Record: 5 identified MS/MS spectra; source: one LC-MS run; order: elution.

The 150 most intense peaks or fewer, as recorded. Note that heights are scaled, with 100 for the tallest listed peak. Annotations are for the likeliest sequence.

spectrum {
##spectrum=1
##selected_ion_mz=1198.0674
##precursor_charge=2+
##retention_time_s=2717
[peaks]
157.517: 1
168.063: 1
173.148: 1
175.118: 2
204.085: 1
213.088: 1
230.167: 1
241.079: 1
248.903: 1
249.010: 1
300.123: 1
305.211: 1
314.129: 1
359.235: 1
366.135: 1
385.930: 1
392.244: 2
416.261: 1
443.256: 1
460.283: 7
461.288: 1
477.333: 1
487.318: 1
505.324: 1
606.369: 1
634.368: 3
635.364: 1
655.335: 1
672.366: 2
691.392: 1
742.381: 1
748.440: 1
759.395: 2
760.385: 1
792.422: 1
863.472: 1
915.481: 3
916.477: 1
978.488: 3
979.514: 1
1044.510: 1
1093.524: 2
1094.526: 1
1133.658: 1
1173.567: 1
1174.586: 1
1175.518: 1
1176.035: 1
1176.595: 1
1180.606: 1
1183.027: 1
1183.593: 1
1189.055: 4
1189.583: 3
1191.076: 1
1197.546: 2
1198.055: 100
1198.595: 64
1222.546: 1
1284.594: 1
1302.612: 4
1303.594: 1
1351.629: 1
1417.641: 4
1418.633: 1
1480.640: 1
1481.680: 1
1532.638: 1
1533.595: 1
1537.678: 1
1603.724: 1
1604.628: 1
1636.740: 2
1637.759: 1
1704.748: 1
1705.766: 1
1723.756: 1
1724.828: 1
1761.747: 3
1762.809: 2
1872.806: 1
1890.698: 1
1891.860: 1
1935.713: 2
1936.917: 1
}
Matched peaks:
175.118,y1 +R
359.235,y3 +AI
460.283,y4 +T
672.366,y6 +PD
759.395,y7 +S
915.481,y9 +GV
1044.510,y10 +E
1173.567,y11 +E
1302.612,y12 +E
1417.641,y13 +D
1532.638,y14 +D
1603.724,y15 +A
1704.748,y16 +T
1761.747,y17 +G
392.244,b1 +(tmtpro)-S
505.324,b2 +I
634.368,b3 +E
691.392,b4 +G
792.422,b5 +T
863.472,b6 +A
978.488,b7 +D
1093.524,b8 +D
1222.546,b9 +E
1351.629,b10 +E
1480.640,b11 +E
1537.678,b12 +G
1636.740,b13 +V
1723.756,b14 +S
443.256,y4-NH3
655.335,y6-NH3
742.381,y7-NH3
1284.594,y12-H2O
1872.806,y18-H2O
487.318,b2-H2O
477.333,a2
606.369,a3
1189.055,prec-H2O^2+
213.088,PD internal
305.211,cleaved tag
461.288,y4 iso1
916.477,y9 iso1
1094.526,b8 iso1
1418.633,y13 iso1
1705.766,y16 iso1
Shortlist:
* (tmtpro)-SIEGTADDEEEGVSPDTAIR, 0.99

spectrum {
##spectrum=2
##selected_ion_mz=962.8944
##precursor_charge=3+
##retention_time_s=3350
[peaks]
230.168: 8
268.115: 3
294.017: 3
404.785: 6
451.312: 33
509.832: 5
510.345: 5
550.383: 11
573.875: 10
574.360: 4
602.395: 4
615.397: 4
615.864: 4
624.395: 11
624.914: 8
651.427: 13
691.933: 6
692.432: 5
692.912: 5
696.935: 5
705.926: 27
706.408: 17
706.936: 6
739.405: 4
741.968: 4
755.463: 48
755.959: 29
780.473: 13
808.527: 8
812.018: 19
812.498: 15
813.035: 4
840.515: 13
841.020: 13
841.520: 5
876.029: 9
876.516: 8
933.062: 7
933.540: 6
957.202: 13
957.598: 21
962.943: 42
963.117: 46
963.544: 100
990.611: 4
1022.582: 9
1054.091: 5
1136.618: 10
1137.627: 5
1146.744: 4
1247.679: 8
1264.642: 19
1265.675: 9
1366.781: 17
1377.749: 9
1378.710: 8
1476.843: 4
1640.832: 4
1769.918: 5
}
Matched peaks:
451.312,y1 +K(tmtpro)
550.383,y2 +V
651.427,y3 +T
780.473,y4 +E
1022.582,y6 +NQ
1136.618,y7 +N
1377.749,y10 +LGA
1476.843,y11 +V
404.785,b2^2+ +(tmtpro)-K(tmtpro)A
1146.744,b5 +PIQ
573.875,b5^2+
624.395,b6^2+ +T
705.926,b7^2+ +Y
755.463,b8^2+ +V
812.018,b9^2+ +L
840.515,b10^2+ +G
876.029,b11^2+ +A
933.062,b12^2+ +N
1054.091,b14^2+ +NQ
1247.679,y9-NH3
615.397,b6-H2O^2+
696.935,b7-H2O^2+
957.202,prec-NH3^3+
755.959,b8^2+ iso1
841.020,b10^2+ iso1
841.520,b10^2+ iso2
1137.627,y7 iso1
Shortlist:
* (tmtpro)-K(tmtpro)APIQTYVLGANNQETVK(tmtpro), 0.99

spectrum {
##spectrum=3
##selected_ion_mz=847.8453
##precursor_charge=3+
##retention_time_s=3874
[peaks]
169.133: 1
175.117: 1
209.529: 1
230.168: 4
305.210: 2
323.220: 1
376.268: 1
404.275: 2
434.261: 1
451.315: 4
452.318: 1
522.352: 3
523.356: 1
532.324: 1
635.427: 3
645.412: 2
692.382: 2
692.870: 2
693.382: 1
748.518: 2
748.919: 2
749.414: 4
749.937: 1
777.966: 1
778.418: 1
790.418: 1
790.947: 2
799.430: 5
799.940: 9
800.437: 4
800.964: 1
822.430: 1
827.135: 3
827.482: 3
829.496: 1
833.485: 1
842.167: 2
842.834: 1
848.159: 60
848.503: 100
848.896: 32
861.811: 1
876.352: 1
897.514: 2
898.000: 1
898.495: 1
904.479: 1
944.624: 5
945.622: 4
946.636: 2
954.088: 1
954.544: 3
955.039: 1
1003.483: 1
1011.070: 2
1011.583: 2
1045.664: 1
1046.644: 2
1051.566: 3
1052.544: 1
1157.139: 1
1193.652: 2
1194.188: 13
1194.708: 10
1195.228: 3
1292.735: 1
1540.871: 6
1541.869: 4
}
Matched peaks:
451.315,y1 +K(tmtpro)
522.352,y2 +A
635.427,y3 +L
748.518,y4 +L
944.624,y6 +PV
434.261,b1 +(tmtpro)-E
822.430,b5
692.382,b7^2+ +EK(tmtpro)
748.919,b8^2+ +L
799.430,b9^2+ +T
897.514,b11^2+ +PV
790.947,b9-NH3^2+
842.167,prec-NH3^3+
305.210,cleaved tag
452.318,y1 iso1
523.356,y2 iso1
945.622,y6 iso1
Shortlist:
* (tmtpro)-ESATEEK(tmtpro)LTPVLLAK(tmtpro), 0.99

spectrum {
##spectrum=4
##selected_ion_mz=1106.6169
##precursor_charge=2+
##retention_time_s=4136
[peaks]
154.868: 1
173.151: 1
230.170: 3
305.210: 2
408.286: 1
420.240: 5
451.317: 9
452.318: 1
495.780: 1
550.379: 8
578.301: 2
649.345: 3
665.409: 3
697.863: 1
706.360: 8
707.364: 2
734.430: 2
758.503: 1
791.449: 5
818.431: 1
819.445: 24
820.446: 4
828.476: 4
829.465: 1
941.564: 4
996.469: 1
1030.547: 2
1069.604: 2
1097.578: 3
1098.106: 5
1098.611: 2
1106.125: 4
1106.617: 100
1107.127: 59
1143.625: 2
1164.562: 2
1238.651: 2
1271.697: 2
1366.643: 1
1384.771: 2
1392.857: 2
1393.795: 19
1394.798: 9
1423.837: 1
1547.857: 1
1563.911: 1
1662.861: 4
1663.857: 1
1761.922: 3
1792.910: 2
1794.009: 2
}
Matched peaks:
451.317,y1 +K(tmtpro)
550.379,y2 +V
665.409,y3 +D
828.476,y4 +Y
941.564,y5 +L
1069.604,y6 +Q
1393.795,y9 +PNL
1563.911,y11 +GI
420.240,b1 +(tmtpro)-D
578.301,b3 +GT
649.345,b4 +A
706.360,b5 +G
819.445,b6 +I
1030.547,b8 +PN
1143.625,b9 +L
1271.697,b10 +Q
1384.771,b11 +L
1547.857,b12 +Y
1662.861,b13 +D
1761.922,b14 +V
1098.106,prec-NH3^2+
1106.617,prec^2+
452.318,y1 iso1
707.364,b5 iso1
820.446,b6 iso1
1098.611,prec-NH3^2+ iso1
1107.127,prec^2+ iso1
1394.798,y9 iso1
1663.857,b13 iso1
Shortlist:
* (tmtpro)-DGTAGIPNLQLYDVK(tmtpro), 0.99

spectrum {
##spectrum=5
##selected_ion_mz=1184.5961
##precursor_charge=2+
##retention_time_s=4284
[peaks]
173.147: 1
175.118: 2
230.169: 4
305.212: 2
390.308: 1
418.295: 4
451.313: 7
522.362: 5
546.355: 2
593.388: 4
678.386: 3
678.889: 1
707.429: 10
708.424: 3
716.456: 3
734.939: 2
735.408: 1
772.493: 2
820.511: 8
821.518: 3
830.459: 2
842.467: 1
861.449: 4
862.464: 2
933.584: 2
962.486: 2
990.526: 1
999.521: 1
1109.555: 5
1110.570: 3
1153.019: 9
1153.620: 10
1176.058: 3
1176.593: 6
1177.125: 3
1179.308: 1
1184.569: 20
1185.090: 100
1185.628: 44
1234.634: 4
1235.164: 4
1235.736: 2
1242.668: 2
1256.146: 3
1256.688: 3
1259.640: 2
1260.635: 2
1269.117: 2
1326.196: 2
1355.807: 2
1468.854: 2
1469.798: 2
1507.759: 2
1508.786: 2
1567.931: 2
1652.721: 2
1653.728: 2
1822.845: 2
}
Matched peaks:
175.118,y1 +R
861.449,y8
962.486,y9 +T
1109.555,y10 +F
1652.721,y15
1822.845,y17 +GI
418.295,b1 +(tmtpro)-L
546.355,b2 +Q
716.456,b4 +GI
990.526,b6 +NC(cam)
1259.640,b9 +GPD
1507.759,b11 +FT
390.308,a1
305.212,cleaved tag
1260.635,b9 iso1
1653.728,y15 iso1
Shortlist:
* (tmtpro)-LQGINC(cam)GPDFTPSFANLGR, 0.90

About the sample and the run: Species in the dataset: Homo sapiens and Bos taurus. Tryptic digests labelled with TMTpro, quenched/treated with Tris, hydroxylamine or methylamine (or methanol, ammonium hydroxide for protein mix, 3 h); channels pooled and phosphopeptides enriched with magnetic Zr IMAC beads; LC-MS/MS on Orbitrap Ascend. Sample conditions: strain: Expi293; material: cell line tryptic peptides; treatment: Tris quench. Protein digestion was performed with trypsin. Instrument: Orbitrap Ascend (fragmentation by HCD).